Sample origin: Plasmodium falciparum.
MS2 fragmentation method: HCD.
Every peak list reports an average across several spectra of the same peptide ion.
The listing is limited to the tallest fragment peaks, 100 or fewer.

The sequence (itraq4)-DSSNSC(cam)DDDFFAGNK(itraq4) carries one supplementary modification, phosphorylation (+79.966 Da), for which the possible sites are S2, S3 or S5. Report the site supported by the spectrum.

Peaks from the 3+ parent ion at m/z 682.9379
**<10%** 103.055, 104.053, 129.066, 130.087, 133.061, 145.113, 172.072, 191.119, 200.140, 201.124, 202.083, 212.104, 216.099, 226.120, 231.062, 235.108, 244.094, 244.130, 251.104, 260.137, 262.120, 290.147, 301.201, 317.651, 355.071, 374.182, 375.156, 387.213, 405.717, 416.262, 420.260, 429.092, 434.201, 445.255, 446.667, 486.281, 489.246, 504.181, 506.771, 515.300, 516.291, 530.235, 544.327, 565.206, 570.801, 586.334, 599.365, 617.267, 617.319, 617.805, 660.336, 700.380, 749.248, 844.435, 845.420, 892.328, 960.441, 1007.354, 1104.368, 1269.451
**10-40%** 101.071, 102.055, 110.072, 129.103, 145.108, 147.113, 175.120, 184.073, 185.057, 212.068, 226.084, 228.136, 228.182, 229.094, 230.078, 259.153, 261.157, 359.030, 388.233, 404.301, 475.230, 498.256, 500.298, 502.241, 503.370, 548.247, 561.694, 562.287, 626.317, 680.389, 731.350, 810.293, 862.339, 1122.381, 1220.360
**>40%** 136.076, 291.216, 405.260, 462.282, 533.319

The residue carrying it is S5: (itraq4)-DSSNS(ph)C(cam)DDDFFAGNK(itraq4). Evidence: b(3) at 434.201 and b(4) at 548.247. Fits S5. Does not fit S3. The observation of b(3) at 434.201 and b(4) at 548.247 is consistent with S5 and inconsistent with S2.

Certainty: 98%
Assignments: 145.11 -> intact tag; 260.14 -> b(1); 291.22 -> y(1); 388.23 -> y(2)-17; 405.26 -> y(2); 405.72 -> y(6)-17(2+); 434.20 -> b(3); 445.26 -> y(3)-17; 462.28 -> y(3); 516.29 -> y(4)-17; 530.24 -> b(4)-18; 533.32 -> y(4); 548.25 -> b(4); 617.27 -> b(5)-98; 680.39 -> y(5); 892.33 -> b(7)-98; 1007.35 -> b(8)-98; 1122.38 -> b(9)-98; 1220.36 -> b(9); 1269.45 -> b(10)-98